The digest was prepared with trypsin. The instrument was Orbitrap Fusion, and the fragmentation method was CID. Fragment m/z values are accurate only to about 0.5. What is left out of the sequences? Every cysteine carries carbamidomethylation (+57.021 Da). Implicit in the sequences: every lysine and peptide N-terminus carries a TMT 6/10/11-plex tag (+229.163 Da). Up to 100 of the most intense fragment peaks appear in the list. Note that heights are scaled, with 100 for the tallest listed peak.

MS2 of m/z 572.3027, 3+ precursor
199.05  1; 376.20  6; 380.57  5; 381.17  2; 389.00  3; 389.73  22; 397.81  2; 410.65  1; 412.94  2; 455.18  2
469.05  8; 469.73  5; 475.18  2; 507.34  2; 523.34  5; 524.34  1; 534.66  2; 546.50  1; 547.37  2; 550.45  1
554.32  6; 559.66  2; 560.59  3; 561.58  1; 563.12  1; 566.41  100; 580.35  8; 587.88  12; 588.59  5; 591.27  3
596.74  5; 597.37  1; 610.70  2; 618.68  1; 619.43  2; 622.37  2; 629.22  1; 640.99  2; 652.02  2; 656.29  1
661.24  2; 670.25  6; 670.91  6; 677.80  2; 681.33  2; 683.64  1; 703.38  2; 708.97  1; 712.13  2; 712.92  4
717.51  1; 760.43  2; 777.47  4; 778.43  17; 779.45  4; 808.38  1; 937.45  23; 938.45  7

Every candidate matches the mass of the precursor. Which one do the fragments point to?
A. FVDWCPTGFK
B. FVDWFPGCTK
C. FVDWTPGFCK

The peptide is FVDWCPTGFK (A). b and y ions matched in the spectrum: 12 for A, 7 for B and 8 for C.

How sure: confident, 99%
Interpreted peaks: 376.20 (y1) | 523.34 (y2) | 580.35 (y3) | 778.43 (y5) | 389.73 (y5(2+)) | 591.27 (b3) | 777.47 (b4) | 937.45 (b5) | 469.05 (b5(2+)) | 596.74 (b8(2+)) | 587.88 (b8-18(2+)) | 566.41 (precursor-18(3+)) | 524.34 (y2 iso1) | 779.45 (y5 iso1)